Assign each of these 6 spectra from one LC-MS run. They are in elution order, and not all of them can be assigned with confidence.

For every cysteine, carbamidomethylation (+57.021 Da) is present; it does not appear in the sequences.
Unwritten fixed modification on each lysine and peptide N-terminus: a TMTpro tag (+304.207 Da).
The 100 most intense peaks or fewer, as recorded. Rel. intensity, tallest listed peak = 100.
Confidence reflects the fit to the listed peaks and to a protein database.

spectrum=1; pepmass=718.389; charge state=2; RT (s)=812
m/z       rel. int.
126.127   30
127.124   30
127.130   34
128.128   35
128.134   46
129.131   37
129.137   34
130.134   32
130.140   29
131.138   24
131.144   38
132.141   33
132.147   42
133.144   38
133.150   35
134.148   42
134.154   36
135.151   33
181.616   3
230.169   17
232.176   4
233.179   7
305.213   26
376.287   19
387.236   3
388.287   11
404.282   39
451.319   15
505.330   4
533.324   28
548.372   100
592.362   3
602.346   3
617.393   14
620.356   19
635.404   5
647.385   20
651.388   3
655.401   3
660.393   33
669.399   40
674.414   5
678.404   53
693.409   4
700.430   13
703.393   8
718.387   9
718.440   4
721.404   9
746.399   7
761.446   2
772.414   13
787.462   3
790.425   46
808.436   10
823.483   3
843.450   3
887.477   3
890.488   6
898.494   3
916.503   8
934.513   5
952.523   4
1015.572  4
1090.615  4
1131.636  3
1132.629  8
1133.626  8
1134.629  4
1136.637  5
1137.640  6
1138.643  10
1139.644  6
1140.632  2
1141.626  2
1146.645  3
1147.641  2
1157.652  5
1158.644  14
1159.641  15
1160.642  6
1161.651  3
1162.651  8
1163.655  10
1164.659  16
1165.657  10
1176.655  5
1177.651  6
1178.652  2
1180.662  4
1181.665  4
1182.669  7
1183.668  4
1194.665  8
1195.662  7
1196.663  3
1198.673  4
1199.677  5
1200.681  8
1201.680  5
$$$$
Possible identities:
1. VESTS(+79.97)PK: 90%
2. VEST(+79.97)SPK: 5%
The site of the modification is ambiguous.
Modifications: phosphorylation on S5 | Theoretical neutral mass: 1434.7617 Da | Matched intensity: 69% | Taxon: Homo sapiens
Fragment annotation, assuming the first: 548.372 (y2), 128.134 (reporter ion), 790.425 (b5-H3PO4), 134.148 (reporter ion), 132.147 (reporter ion), 669.399 (precursor-H3PO4 2+), 404.282 (b1), 133.144 (reporter ion), 131.144 (reporter ion), 129.131 (reporter ion), 134.154 (reporter ion), 128.128 (reporter ion), 133.150 (reporter ion), 127.130 (reporter ion), 129.137 (reporter ion), 135.151 (reporter ion), 132.141 (reporter ion), 130.134 (reporter ion), 126.127 (reporter ion), 127.124 (reporter ion), 130.140 (reporter ion), 533.324 (b2), 305.213 (intact tag), 131.138 (reporter ion), 620.356 (b3), 376.287 (a1), 451.319 (y1), 617.393 (y3-H3PO4), 721.404 (b4), 718.387 (precursor 2+), 703.393 (b4-H2O), 934.513 (y6-H3PO4), 505.330 (a2), 693.409 (a4), 592.362 (a3), 887.477 (b6-H3PO4), 602.346 (b3-H2O)

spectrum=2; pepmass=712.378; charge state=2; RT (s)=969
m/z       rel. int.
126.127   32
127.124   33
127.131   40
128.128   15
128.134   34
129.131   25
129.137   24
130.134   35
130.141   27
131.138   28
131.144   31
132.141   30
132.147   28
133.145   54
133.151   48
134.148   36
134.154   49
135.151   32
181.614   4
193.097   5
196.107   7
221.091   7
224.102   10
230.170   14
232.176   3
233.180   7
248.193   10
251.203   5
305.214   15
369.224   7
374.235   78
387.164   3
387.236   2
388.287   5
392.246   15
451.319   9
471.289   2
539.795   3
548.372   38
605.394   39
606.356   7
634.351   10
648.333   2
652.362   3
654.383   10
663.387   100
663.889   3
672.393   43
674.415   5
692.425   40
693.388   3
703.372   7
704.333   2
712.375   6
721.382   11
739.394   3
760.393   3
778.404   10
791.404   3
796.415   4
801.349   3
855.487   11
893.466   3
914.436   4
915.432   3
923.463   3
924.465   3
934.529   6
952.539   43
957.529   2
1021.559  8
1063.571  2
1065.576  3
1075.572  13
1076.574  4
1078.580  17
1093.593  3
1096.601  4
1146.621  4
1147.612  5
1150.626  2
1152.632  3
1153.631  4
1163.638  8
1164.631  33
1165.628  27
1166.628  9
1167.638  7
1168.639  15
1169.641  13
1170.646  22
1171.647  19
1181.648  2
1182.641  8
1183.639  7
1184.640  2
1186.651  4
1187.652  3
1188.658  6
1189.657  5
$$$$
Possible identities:
1. S(+79.97)PYSGPK: 99%
Modifications: phosphorylation on S1 | Theoretical neutral mass: 1422.7405 Da | Matched intensity: 64% | Taxon: Homo sapiens
Fragment annotation: 663.387 (precursor-H3PO4 2+), 133.145 (reporter ion), 134.154 (reporter ion), 133.151 (reporter ion), 952.539 (y6), 692.425 (y4), 127.131 (reporter ion), 605.394 (y3), 548.372 (y2), 134.148 (reporter ion), 130.134 (reporter ion), 128.134 (reporter ion), 127.124 (reporter ion), 135.151 (reporter ion), 126.127 (reporter ion), 131.144 (reporter ion), 132.141 (reporter ion), 131.138 (reporter ion), 132.147 (reporter ion), 130.141 (reporter ion), 129.131 (reporter ion), 129.137 (reporter ion), 128.128 (reporter ion), 305.214 (intact tag), 855.487 (y5), 721.382 (b4-H3PO4), 778.404 (b5-H3PO4), 634.351 (b3-H3PO4), 451.319 (y1), 703.372 (precursor-H2O 2+), 934.529 (y6-H2O), 712.375 (precursor 2+), 674.415 (y4-H2O), 801.349 (b4-H2O), 663.889 (precursor-H3PO4 2+ M+1), 471.289 (b2-H3PO4), 704.333 (a3)

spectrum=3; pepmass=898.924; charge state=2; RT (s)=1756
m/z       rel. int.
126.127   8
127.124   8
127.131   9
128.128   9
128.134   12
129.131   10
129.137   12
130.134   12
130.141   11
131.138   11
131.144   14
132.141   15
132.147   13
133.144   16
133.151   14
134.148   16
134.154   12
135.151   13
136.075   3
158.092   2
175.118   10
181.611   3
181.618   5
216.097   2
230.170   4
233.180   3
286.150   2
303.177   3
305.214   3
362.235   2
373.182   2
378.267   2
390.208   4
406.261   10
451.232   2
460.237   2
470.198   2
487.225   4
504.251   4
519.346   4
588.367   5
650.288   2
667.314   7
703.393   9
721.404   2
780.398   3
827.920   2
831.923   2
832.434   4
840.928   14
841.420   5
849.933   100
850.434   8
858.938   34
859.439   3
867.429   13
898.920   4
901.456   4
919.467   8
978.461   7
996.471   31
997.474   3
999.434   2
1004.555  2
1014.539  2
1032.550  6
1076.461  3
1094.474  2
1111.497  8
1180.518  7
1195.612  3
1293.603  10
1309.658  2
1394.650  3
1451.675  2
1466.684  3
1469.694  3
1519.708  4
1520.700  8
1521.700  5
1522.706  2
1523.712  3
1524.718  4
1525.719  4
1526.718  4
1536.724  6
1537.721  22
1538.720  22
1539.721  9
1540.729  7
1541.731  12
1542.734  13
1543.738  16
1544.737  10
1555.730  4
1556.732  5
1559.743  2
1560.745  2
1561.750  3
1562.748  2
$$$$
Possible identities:
1. TLS(+79.97)DESIYNSQR: 95%
Modifications: phosphorylation on S3 | Theoretical neutral mass: 1795.8314 Da | Matched intensity: 64% | Taxon: Homo sapiens
Fragment annotation: 849.933 (precursor-H3PO4 2+), 996.471 (y8), 134.148 (reporter ion), 133.144 (reporter ion), 132.141 (reporter ion), 133.151 (reporter ion), 131.144 (reporter ion), 867.429 (y7), 132.147 (reporter ion), 135.151 (reporter ion), 134.154 (reporter ion), 130.134 (reporter ion), 129.137 (reporter ion), 128.134 (reporter ion), 131.138 (reporter ion), 130.141 (reporter ion), 406.261 (b1), 129.131 (reporter ion), 175.118 (y1), 703.393 (b4-H3PO4), 127.131 (reporter ion), 128.128 (reporter ion), 127.124 (reporter ion), 850.434 (precursor-H3PO4 2+ M+1), 126.127 (reporter ion), 1111.497 (y9), 919.467 (b6-H3PO4), 978.461 (y8-H2O), 667.314 (y5), 1180.518 (y10-H3PO4), 1032.550 (b7-H3PO4), 588.367 (b3-H3PO4), 487.225 (y4-NH3), 832.434 (b5-H3PO4), 390.208 (y3), 898.920 (precursor 2+), 504.251 (y4), 519.346 (b2), 305.214 (intact tag), 136.075 (imm(Y)), 780.398 (y6), 303.177 (y2), 997.474 (y8 M+1), 1195.612 (b8-H3PO4), 286.150 (y2-NH3), 378.267 (a1), 373.182 (y3-NH3), 650.288 (y5-NH3), 1309.658 (b9-H3PO4), 158.092 (y1-NH3), 216.097 (int. SQ), 1094.474 (y9-NH3), 999.434 (b6-H2O)

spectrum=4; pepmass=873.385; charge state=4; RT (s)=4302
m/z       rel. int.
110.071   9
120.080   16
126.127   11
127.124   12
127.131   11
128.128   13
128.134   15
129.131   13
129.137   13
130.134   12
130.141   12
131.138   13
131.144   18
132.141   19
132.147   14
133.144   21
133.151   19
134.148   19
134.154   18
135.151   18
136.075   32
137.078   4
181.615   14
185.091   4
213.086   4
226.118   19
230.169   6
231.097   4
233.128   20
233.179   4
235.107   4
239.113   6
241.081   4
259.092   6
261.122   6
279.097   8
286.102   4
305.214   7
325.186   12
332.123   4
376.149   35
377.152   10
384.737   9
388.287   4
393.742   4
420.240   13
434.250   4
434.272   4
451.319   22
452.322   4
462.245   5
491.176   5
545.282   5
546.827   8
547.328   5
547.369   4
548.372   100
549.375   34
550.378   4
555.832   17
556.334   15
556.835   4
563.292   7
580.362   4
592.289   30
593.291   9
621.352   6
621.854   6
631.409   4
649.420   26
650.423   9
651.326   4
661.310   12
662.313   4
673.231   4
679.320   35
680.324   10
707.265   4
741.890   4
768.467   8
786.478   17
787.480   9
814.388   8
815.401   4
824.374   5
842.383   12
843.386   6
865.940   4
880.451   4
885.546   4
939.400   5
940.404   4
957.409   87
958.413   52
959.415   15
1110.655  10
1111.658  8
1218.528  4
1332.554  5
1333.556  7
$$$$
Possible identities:
1. DGDSYDPYDFS(+79.97)DTEEEMPQVHTPK: 70%
2. DGDSYDPYDFSDT(+79.97)EEEMPQVHTPK: 25%
The site of the modification is ambiguous.
Taxon: Homo sapiens
Fragment annotation, assuming the first: 548.372 (y2), 957.409 (b6), 958.413 (b6 M+1), 679.320 (b4), 376.149 (int. YDP), 549.375 (y2 M+1), 136.075 (imm(Y)), 592.289 (b3), 649.420 (y3), 451.319 (y1), 133.144 (reporter ion), 233.128 (int. PY-CO), 132.141 (reporter ion), 134.148 (reporter ion), 226.118 (int. PQ), 133.151 (reporter ion), 134.154 (reporter ion), 131.144 (reporter ion), 135.151 (reporter ion), 786.478 (y4), 555.832 (y7 2+), 120.080 (imm(F)), 128.134 (reporter ion), 959.415 (b6 M+2), 556.334 (y7 2+ M+1), 132.147 (reporter ion), 420.240 (b1), 129.137 (reporter ion), 128.128 (reporter ion), 129.131 (reporter ion), 131.138 (reporter ion), 130.134 (reporter ion), 842.383 (b5), 130.141 (reporter ion), 325.186 (int. PQV), 127.124 (reporter ion), 661.310 (b4-H2O), 127.131 (reporter ion), 126.127 (reporter ion), 377.152 (int. YDP M+1), 680.324 (b4 M+1), 1110.655 (y7), 787.480 (y4 M+1), 593.291 (b3 M+1), 384.737 (y4-H2O 2+), 110.071 (imm(H)), 650.423 (y3 M+1), 814.388 (a5), 1111.658 (y7 M+1), 768.467 (y4-H2O), 546.827 (y7-H2O 2+), 279.097 (int. YD), 1333.556 (b9 M+1), 305.214 (intact tag), 563.292 (int. PQVHT), 259.092 (int. EE), 261.122 (int. PY), 843.386 (b5 M+1), 621.854 (y8 2+ M+1), 621.352 (y8 2+), 239.113 (int. HT), 824.374 (b5-H2O), 1332.554 (b9), 547.328 (y7-H2O 2+ M+1), 462.245 (int. PQVH), 939.400 (b6-H2O), 491.176 (int. DPYD), 434.272 (y5-H2O 2+), 393.742 (y4 2+), 885.546 (y5), 556.835 (y7 2+ M+2), 940.404 (b6-H2O M+1), 213.086 (int. DP), 137.078 (imm(Y) M+1), 662.313 (b4-H2O M+1), 550.378 (y2 M+2), 452.322 (y1 M+1), 651.326 (a4), 231.097 (int. TE), 185.091 (int. DP-CO), 241.081 (int. EE-H2O), 631.409 (y3-H2O)

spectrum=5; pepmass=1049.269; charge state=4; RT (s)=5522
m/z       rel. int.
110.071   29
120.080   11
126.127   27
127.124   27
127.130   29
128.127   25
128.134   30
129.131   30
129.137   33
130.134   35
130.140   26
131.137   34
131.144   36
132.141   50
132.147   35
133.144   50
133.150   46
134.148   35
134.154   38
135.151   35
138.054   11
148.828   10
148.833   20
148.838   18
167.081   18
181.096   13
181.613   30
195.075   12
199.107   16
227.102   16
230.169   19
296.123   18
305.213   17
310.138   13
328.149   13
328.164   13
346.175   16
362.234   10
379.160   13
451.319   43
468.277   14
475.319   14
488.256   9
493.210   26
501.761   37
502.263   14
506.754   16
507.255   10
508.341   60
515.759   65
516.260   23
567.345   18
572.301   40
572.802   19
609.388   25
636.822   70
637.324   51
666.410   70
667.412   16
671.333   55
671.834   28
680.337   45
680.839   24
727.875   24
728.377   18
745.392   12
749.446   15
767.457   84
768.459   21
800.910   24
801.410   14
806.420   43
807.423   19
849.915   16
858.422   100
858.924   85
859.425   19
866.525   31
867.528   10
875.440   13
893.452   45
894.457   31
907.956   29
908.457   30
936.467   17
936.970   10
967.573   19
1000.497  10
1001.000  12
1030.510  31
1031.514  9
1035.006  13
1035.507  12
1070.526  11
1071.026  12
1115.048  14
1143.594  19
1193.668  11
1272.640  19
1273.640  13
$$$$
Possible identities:
1. GISEDSHLESLQDVGQSAAPTFM(+15.99)IS(+79.97)PETVTGTGK: 90%
Modifications: oxidation on M23 and phosphorylation on S25 | Theoretical neutral mass: 4193.0372 Da | Matched intensity: 90% | Taxon: Homo sapiens
Fragment annotation: 858.422 (b13 2+), 858.924 (b13 2+ M+1), 767.457 (y5), 636.822 (b9 2+), 666.410 (y4), 515.759 (b7 2+), 508.341 (y2), 671.333 (b10-H2O 2+), 637.324 (b9 2+ M+1), 132.141 (reporter ion), 133.144 (reporter ion), 133.150 (reporter ion), 893.452 (b6), 680.337 (b10 2+), 806.420 (b5), 451.319 (y1), 572.301 (b8 2+), 134.154 (reporter ion), 131.144 (reporter ion), 132.147 (reporter ion), 130.134 (reporter ion), 135.151 (reporter ion), 134.148 (reporter ion), 131.137 (reporter ion), 129.137 (reporter ion), 866.525 (y6), 1030.510 (b7), 894.457 (b6 M+1), 129.131 (reporter ion), 908.457 (b14 2+ M+1), 128.134 (reporter ion), 127.130 (reporter ion), 110.071 (imm(H)), 907.956 (b14 2+), 671.834 (b10-H2O 2+ M+1), 127.124 (reporter ion), 126.127 (reporter ion), 493.210 (int. PTFM(+15.99)), 130.140 (reporter ion), 609.388 (y3), 128.127 (reporter ion), 727.875 (b11-H2O 2+), 800.910 (b12 2+), 680.839 (b10 2+ M+1), 516.260 (b7 2+ M+1), 768.459 (y5 M+1), 807.423 (b5 M+1), 1272.640 (b9), 967.573 (y7), 572.802 (b8 2+ M+1), 859.425 (b13 2+ M+2), 1143.594 (b8), 728.377 (b11-H2O 2+ M+1), 305.213 (intact tag), 936.467 (b15 2+), 849.915 (b13-NH3 2+), 227.102 (int. PE), 199.107 (int. PT), 346.175 (int. PTF), 667.412 (y4 M+1), 506.754 (b7-H2O 2+), 749.446 (y5-H2O), 1115.048 (b19 2+), 475.319 (b2), 801.410 (b12 2+ M+1), 328.164 (int. PTF-H2O), 875.440 (b6-H2O), 1035.006 (b17-H2O 2+), 181.096 (int. PT-H2O), 1273.640 (b9 M+1), 328.149 (int. PET), 310.138 (int. PET-H2O), 1071.026 (b18-H2O 2+ M+1), 1035.507 (b17-H2O 2+ M+1), 1001.000 (b16 2+ M+1), 120.080 (imm(F)), 1193.668 (y9), 1070.526 (b18-H2O 2+), 507.255 (b7-H2O 2+ M+1), 1000.497 (b16 2+), 362.234 (b1), 936.970 (b15 2+ M+1), 867.528 (y6 M+1), 1031.514 (b7 M+1)

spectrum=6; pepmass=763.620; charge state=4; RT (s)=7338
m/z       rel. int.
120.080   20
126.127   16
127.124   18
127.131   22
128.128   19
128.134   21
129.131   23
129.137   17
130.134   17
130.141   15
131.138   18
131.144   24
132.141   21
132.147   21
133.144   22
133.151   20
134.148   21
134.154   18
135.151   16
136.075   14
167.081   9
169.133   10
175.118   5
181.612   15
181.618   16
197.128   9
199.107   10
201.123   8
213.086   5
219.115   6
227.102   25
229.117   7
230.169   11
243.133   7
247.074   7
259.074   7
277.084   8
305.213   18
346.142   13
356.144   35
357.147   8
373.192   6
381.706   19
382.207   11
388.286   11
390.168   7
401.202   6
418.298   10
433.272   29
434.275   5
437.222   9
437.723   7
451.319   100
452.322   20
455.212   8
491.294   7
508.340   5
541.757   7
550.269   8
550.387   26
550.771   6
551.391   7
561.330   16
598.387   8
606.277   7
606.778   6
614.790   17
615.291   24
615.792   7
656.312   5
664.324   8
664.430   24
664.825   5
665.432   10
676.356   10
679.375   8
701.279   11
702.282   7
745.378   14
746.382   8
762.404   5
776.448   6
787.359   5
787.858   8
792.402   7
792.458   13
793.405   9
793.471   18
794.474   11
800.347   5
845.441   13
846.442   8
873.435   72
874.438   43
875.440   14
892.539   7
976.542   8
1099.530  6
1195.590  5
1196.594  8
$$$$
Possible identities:
1. QQDS(+79.97)QPEEVMDVLEM(+15.99)VENVK: 80%
2. QQDS(+79.97)QPEEVM(+15.99)DVLEMVENVK: 15%
The site of the modification is ambiguous.
Taxon: Homo sapiens
Fragment annotation, assuming the first: 451.319 (y1), 873.435 (b5-H3PO4), 874.438 (b5-H3PO4 M+1), 356.144 (int. PEE), 433.272 (b1), 550.387 (y2), 131.144 (reporter ion), 664.430 (y3), 129.131 (reporter ion), 133.144 (reporter ion), 127.131 (reporter ion), 132.141 (reporter ion), 128.134 (reporter ion), 132.147 (reporter ion), 134.148 (reporter ion), 133.151 (reporter ion), 452.322 (y1 M+1), 128.128 (reporter ion), 305.213 (intact tag), 131.138 (reporter ion), 127.124 (reporter ion), 793.471 (y4), 134.154 (reporter ion), 130.134 (reporter ion), 129.137 (reporter ion), 126.127 (reporter ion), 135.151 (reporter ion), 561.330 (b2), 130.141 (reporter ion), 875.440 (b5-H3PO4 M+2), 745.378 (b4-H3PO4), 346.142 (int. VMD), 701.279 (int. PEEVMD), 794.474 (y4 M+1), 665.432 (y3 M+1), 676.356 (b3), 357.147 (int. PEE M+1), 746.382 (b4-H3PO4 M+1), 455.212 (int. PEEV), 390.168 (int. LEM(+15.99)), 702.282 (int. PEEVMD M+1), 892.539 (y5), 551.391 (y2 M+1), 776.448 (y4-NH3), 1099.530 (b7-H3PO4), 434.275 (b1 M+1)

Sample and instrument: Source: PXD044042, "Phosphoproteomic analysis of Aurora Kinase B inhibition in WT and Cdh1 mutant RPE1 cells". The sample analysed here came from Homo sapiens. Peptides were produced with trypsin as the protease. Instrument: Orbitrap Eclipse (fragmentation by HCD).